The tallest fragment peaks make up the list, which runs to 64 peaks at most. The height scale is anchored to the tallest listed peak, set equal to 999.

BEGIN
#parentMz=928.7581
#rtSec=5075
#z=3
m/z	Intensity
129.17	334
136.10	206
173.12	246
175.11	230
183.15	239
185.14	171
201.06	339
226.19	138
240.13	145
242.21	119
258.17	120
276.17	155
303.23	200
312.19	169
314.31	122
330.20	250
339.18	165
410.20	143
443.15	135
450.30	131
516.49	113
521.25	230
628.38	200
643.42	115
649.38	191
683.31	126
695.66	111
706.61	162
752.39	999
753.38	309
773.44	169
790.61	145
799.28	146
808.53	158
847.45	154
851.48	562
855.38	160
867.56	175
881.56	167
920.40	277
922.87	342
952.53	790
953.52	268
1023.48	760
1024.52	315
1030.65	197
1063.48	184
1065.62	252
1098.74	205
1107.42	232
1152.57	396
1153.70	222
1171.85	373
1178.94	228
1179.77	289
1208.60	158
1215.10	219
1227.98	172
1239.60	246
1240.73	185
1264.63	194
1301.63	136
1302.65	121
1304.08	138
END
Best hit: EAELQQLRDSMDESEATVCQAFGAR (confidence 0.99)
Chemical formula: C113H182N34O44S2 | Mass error: +1.2 ppm | Taxon: Mus musculus
Marked peaks: 175.11 (y1); 303.23 (y3); 450.30 (y4); 521.25 (y5); 649.38 (y6); 752.39 (y7); 851.48 (y8); 952.53 (y9); 1023.48 (y10); 1152.57 (y11); 1239.60 (y12); 1107.42 (y20++); 1171.85 (y21++); 1227.98 (y22++); 201.06 (b2); 330.20 (b3); 443.15 (b4); 1301.63 (b11); 773.44 (b13++); 881.56 (b15++); 183.15 (b2-H2O); 312.19 (b3-H2O); 1065.62 (b9-H2O); 173.12 (a2); 922.87 (precursor-H2O+++); 753.38 (y7 M+1); 953.52 (y9 M+1); 1024.52 (y10 M+1); 1153.70 (y11 M+1); 1240.73 (y12 M+1); 1302.65 (b11 M+1)

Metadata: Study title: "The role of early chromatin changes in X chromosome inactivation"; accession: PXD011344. organism=Mus musculus. Recorded for this sample: strain: TX1072 female embryonic stem cell line or derived clone; material: embryonic stem cell nuclear extract; extract: anti-FLAG immunoprecipitation, on-bead digest. For digestion, trypsin was used. Acquisition: HCD on Orbitrap Fusion. The fragment scans are low resolution (about ±0.5 m/z).